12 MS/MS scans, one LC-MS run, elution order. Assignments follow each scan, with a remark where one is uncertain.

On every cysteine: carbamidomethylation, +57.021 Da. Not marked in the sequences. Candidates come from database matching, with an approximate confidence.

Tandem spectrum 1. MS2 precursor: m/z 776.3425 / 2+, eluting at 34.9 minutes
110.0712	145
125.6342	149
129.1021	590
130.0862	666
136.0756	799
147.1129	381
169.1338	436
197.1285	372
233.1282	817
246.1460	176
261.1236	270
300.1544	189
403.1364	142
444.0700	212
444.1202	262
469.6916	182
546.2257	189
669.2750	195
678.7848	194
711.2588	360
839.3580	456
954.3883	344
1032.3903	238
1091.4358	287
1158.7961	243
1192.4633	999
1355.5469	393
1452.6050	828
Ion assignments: 147.1129 (y1), 839.3580 (y7), 954.3883 (y8), 1091.4358 (y9), 546.2257 (y9²⁺), 1355.5469 (y11), 1452.6050 (y12), 197.1285 (b2), 129.1021 (y1-H2O), 130.0862 (y1-NH3), 669.2750 (y11-H2O²⁺), 169.1338 (a2), 233.1282 (PY-CO internal), 261.1236 (PY internal), 110.0712 (imm(H)), 136.0756 (imm(Y))
Peptide call: VPYTHDGFYSTDK with a sodium ion in place of a proton (+21.982 Da); the site is not settled, probable

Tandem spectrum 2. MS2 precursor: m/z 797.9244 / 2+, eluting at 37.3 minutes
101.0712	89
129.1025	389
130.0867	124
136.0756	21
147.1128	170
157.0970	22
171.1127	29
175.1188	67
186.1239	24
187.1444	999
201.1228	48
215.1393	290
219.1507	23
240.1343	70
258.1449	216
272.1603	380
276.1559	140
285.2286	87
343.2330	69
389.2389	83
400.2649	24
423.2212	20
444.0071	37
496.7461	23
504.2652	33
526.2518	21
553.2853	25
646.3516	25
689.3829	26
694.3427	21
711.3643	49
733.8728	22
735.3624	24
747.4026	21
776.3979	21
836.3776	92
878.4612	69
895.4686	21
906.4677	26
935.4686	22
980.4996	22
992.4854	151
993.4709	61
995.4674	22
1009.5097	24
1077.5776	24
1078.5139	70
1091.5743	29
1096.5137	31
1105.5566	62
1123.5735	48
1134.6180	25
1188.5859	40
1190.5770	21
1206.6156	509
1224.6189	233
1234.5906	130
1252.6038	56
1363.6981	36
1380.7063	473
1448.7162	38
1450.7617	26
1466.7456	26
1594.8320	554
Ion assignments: -
Peptide call: unassigned

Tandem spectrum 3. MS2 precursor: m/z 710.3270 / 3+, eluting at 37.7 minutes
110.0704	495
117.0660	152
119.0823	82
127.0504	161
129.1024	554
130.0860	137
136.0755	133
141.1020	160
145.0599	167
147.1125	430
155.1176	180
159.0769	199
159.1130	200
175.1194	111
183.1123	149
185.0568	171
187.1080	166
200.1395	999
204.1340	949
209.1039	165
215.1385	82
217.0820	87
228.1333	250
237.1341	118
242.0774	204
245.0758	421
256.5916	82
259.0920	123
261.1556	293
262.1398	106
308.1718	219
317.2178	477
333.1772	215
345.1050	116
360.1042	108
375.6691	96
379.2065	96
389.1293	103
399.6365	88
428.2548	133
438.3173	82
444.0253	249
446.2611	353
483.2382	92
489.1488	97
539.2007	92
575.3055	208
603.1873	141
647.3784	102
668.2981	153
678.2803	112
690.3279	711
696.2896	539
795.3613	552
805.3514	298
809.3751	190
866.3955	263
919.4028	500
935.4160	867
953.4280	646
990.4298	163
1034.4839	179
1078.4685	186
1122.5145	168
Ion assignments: 147.1125 (y1), 204.1340 (y2), 317.2178 (y3), 159.1130 (y3²⁺), 446.2611 (y4), 575.3055 (y5), 690.3279 (y6), 805.3514 (y7), 919.4028 (y8), 990.4298 (y9), 145.0599 (b2), 389.1293 (b4), 696.2896 (b7), 795.3613 (b8), 866.3955 (b9), 953.4280 (b10), 129.1024 (y1-H2O), 130.0860 (y1-NH3), 187.1080 (y2-NH3), 428.2548 (y4-H2O), 127.0504 (b2-H2O), 242.0774 (b3-H2O), 678.2803 (b7-H2O), 935.4160 (b10-H2O), 1034.4839 (b11-H2O), 117.0660 (a2), 668.2981 (a7), 159.0769 (AS internal), 209.1039 (AH internal), 217.0820 (DE-CO internal), 237.1341 (HV internal), 245.0758 (DE internal), 259.0920 (EE internal), 308.1718 (VAH internal), 345.1050 (NN[Deamidated]D internal), 360.1042 (N[Deamidated]DE internal), 379.2065 (AHVA internal), 489.1488 (N[Deamidated]DEE internal), 110.0704 (imm(H))
Peptide call: GSDEVAHVASVSANN[Deamidated]DEEIGK, probable
Monoisotopic mass: 2127.9556 Da

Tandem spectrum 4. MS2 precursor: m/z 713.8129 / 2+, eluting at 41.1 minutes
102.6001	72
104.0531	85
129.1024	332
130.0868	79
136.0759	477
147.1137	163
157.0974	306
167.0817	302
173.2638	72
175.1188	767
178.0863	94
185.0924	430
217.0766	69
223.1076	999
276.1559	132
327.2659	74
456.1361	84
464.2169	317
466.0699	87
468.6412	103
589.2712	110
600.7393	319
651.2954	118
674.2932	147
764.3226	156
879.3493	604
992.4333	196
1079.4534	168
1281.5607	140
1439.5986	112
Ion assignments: 147.1137 (y1), 276.1559 (y2), 464.2169 (y4), 764.3226 (y7), 879.3493 (y8), 992.4333 (y9), 129.1024 (y1-H2O), 130.0868 (y1-NH3), 223.1076 (a2), 157.0974 (PS-CO internal), 167.0817 (PS-H2O internal), 185.0924 (PS internal), 104.0531 (imm(M)), 136.0759 (imm(Y))
Peptide call: SYPSLN[Deamidated]NADGMEK, probable
Monoisotopic mass: 1425.6082 Da

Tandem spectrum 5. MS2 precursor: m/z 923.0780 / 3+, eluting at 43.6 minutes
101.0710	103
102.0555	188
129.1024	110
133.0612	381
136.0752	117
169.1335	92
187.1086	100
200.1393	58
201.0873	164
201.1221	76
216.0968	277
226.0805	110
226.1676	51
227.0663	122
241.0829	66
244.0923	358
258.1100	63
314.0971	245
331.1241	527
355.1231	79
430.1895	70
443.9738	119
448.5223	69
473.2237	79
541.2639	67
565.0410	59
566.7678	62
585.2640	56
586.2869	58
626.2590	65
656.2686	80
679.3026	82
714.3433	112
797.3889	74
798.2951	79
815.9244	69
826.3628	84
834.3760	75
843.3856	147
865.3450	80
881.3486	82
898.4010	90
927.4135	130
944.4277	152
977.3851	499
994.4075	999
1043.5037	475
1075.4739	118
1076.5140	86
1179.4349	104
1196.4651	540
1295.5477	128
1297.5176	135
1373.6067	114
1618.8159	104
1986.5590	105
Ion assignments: 133.0612 (y1), 355.1231 (y3), 798.2951 (y7), 994.4075 (y9), 1196.4651 (y11), 1295.5477 (y12), 200.1393 (b2), 586.2869 (b5), 714.3433 (b6), 843.3856 (b7), 944.4277 (b8), 1043.5037 (b9), 1373.6067 (b12), 977.3851 (y9-NH3), 1179.4349 (y11-NH3), 826.3628 (b7-NH3), 927.4135 (b8-NH3), 1076.5140 (b20-H2O²⁺), 187.1086 (VS internal), 201.0873 (AE internal), 201.1221 (TV internal), 216.0968 (SQ internal), 244.0923 (QD internal), 258.1100 (EQ internal), 331.1241 (SQD internal), 101.0710 (imm(Q)), 102.0555 (imm(E))
Peptide call: KAEEQQETVSQDVVSDPVAEENAEN and a sodium ion in place of a proton (+21.982 Da), position not fixed by the fragments, probable

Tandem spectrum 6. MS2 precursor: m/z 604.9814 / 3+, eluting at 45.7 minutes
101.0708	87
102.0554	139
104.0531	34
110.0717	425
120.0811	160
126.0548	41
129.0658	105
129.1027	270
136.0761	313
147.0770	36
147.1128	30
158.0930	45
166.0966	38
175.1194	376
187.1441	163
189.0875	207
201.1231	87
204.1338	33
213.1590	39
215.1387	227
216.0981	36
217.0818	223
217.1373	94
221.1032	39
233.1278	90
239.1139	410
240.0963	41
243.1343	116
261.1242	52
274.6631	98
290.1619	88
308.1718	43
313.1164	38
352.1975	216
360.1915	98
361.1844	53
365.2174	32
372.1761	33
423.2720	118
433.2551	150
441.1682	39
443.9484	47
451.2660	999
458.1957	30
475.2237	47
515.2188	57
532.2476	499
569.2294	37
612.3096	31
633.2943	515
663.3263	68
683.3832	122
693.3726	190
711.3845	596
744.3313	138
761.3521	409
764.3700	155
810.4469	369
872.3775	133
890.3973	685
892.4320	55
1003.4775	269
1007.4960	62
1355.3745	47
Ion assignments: 175.1194 (y1), 361.1844 (y3), 475.2237 (y4), 532.2476 (y5), 633.2943 (y6), 761.3521 (y7), 890.3973 (y8), 1003.4775 (y9), 239.1139 (b2), 352.1975 (b3), 451.2660 (b4), 274.6631 (b5²⁺), 711.3845 (b6), 810.4469 (b7), 158.0930 (y1-NH3), 458.1957 (y4-NH3), 515.2188 (y5-NH3), 744.3313 (y7-NH3), 372.1761 (y7-H2O²⁺), 872.3775 (y8-H2O), 221.1032 (b2-H2O), 433.2551 (b4-H2O), 693.3726 (b6-H2O), 423.2720 (a4), 683.3832 (a6), 187.1441 (TL-CO internal), 213.1590 (LV internal), 215.1387 (TL internal), 233.1278 (PY-CO internal), 243.1343 (IE internal), 261.1242 (PY internal), 360.1915 (VPY internal), 101.0708 (imm(Q)), 102.0554 (imm(E)), 110.0717 (imm(H)), 136.0761 (imm(Y))
Peptide call: HTLVPYVIEQTGNGER, secure
Monoisotopic mass: 1811.9166 Da

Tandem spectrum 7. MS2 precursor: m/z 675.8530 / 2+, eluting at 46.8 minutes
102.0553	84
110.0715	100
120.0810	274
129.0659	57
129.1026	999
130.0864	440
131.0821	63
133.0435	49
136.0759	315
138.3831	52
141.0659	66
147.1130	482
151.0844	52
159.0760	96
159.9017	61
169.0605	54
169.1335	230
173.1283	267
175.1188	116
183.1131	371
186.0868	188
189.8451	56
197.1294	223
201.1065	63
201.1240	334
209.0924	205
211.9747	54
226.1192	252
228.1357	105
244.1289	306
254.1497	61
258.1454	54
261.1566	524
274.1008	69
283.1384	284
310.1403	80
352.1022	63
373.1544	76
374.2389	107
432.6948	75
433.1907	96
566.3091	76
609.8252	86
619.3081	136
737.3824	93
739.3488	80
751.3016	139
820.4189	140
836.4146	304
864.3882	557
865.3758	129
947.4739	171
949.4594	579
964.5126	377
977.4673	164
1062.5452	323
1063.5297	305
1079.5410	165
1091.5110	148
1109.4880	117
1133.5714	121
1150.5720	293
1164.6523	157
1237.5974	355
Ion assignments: -
Peptide call: no confident match

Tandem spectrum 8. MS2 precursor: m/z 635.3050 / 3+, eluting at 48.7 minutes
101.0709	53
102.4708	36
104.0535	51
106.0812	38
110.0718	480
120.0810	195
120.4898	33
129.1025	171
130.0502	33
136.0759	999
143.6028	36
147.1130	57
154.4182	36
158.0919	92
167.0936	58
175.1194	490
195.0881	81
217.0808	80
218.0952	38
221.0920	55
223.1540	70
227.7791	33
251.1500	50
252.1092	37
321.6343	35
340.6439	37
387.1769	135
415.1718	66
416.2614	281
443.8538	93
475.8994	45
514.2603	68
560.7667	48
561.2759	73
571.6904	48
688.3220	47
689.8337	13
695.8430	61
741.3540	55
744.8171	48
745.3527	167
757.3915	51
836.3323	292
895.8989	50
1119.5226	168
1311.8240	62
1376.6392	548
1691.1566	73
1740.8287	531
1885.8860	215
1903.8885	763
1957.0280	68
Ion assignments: -
Peptide call: none found

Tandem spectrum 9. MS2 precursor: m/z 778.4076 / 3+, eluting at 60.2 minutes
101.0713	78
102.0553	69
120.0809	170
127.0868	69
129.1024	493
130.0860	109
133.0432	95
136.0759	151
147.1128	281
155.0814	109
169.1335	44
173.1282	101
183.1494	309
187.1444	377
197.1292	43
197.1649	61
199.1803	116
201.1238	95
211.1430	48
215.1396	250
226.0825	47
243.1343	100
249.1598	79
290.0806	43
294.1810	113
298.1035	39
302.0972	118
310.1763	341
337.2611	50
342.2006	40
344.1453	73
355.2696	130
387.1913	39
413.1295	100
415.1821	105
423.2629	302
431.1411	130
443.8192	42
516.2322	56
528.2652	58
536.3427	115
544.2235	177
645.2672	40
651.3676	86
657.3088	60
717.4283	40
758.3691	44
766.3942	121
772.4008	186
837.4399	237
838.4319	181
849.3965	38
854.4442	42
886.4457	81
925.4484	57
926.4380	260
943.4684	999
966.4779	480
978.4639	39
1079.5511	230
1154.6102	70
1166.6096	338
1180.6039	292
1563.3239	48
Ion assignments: 147.1128 (y1), 310.1763 (y2), 423.2629 (y3), 536.3427 (y4), 651.3676 (y5), 766.3942 (y6), 837.4399 (y7), 966.4779 (y8), 1079.5511 (y9), 1180.6039 (y10), 355.2696 (b3), 772.4008 (b7), 886.4457 (b8), 943.4684 (b9), 129.1024 (y1-H2O), 130.0860 (y1-NH3), 337.2611 (b3-H2O), 169.1335 (b3-H2O²⁺), 925.4484 (b9-H2O), 926.4380 (b9-NH3), 127.0868 (GP-CO internal), 155.0814 (GP internal), 183.1494 (PI-CO internal), 187.1444 (IT-CO internal), 197.1292 (IT-H2O internal), 211.1430 (PI internal), 215.1396 (IT internal), 243.1343 (LE internal), 290.0806 (CE internal), 302.0972 (ADD internal), 342.2006 (DIL internal), 344.1453 (DDI internal), 415.1821 (ADDI internal), 431.1411 (EADD internal), 102.0553 (imm(E)), 133.0432 (imm(C(cam))), 136.0759 (imm(Y))
Peptide call: KLICEGANGPITLEADDILYK, secure
Monoisotopic mass: 2332.1984 Da

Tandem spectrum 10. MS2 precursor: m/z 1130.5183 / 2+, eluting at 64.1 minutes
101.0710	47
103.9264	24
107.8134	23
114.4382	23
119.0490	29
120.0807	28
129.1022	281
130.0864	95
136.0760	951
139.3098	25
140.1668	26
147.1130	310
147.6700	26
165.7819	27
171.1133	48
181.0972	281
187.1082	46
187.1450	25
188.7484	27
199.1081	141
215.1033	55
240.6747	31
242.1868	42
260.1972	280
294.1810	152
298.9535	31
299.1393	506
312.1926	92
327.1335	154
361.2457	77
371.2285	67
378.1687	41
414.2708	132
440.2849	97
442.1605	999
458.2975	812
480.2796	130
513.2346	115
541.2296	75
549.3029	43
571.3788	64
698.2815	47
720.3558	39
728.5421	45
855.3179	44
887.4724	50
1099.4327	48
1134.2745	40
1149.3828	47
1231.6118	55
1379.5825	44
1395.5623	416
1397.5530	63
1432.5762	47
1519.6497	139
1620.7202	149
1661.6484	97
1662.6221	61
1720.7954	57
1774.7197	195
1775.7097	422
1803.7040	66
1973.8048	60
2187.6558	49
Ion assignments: 147.1130 (y1), 260.1972 (y2), 361.2457 (y3), 458.2975 (y4), 571.3788 (y5), 1231.6118 (y10), 1620.7202 (y13), 327.1335 (b2), 442.1605 (b3), 541.2296 (b4), 1395.5623 (b11), 129.1022 (y1-H2O), 130.0864 (y1-NH3), 242.1868 (y2-H2O), 440.2849 (y4-H2O), 299.1393 (a2), 513.2346 (a4), 171.1133 (PT-CO internal), 181.0972 (PT-H2O internal), 187.1082 (DV-CO internal), 199.1081 (PT internal), 215.1033 (DV internal), 294.1810 (LPT-H2O internal), 312.1926 (LPT internal), 378.1687 (YDV internal), 101.0710 (imm(Q)), 136.0760 (imm(Y))
Peptide call: YYDVVTCQTQDMYLPTLK plus a sodium ion in place of a proton (+21.982 Da), site not determined, probable

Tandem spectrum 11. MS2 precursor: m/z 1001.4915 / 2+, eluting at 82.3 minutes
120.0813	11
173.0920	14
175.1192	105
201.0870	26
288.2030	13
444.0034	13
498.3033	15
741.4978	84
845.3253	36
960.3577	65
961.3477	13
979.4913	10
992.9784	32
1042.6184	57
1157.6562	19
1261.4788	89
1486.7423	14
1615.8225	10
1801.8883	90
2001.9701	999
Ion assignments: 175.1192 (y1), 288.2030 (y2), 741.4978 (y6), 1042.6184 (y9), 1157.6562 (y10), 1801.8883 (y16), 201.0870 (b2), 845.3253 (b8), 960.3577 (b9), 1261.4788 (b12), 498.3033 (y4-NH3), 173.0920 (a2), 992.9784 (p-NH3²⁺), 2001.9701 (p)
Peptide call: AEGTVYSDDVSDLLNLIR plus a sodium ion in place of a proton (+21.982 Da), site not determined, uncertain

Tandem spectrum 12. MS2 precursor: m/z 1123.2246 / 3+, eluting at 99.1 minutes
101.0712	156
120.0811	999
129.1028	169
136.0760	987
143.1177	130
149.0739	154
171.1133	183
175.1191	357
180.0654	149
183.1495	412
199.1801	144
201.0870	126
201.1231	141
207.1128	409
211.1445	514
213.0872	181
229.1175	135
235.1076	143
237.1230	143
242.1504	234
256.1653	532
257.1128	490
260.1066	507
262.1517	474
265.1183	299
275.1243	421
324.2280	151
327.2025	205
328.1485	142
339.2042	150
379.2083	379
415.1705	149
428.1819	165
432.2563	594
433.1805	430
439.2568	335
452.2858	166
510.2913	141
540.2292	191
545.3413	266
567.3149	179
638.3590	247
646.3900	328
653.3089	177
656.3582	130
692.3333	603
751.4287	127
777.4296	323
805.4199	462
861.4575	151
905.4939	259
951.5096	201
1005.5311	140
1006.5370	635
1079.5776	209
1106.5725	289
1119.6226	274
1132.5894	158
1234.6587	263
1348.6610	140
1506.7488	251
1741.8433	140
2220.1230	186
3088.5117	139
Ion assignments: 175.1191 (y1), 262.1517 (y2), 432.2563 (y4), 545.3413 (y5), 646.3900 (y6), 777.4296 (y7), 905.4939 (y8), 1006.5370 (y9), 1119.6226 (y10), 1234.6587 (y11), 1506.7488 (y14), 256.1653 (b3), 656.3582 (b7), 1132.5894 (b11), 638.3590 (b7-H2O), 751.4287 (b8-H2O), 951.5096 (b10-H2O), 3088.5117 (b29-NH3), 143.1177 (LG-CO internal), 171.1133 (LG internal), 201.0870 (AE internal), 201.1231 (IS internal), 207.1128 (YA-CO internal), 229.1175 (DL internal), 235.1076 (YA internal), 260.1066 (QM internal), 101.0712 (imm(Q)), 120.0811 (imm(F)), 136.0760 (imm(Y))
Peptide call: AAILADTIAEYAEFFSFGTNDLTQMTLGISR selected as M+1, probable
Monoisotopic mass: 3365.6490 Da

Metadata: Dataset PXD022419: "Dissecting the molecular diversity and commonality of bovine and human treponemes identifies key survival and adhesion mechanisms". Protein cleavage by trypsin. Analysis was carried out on Q Exactive.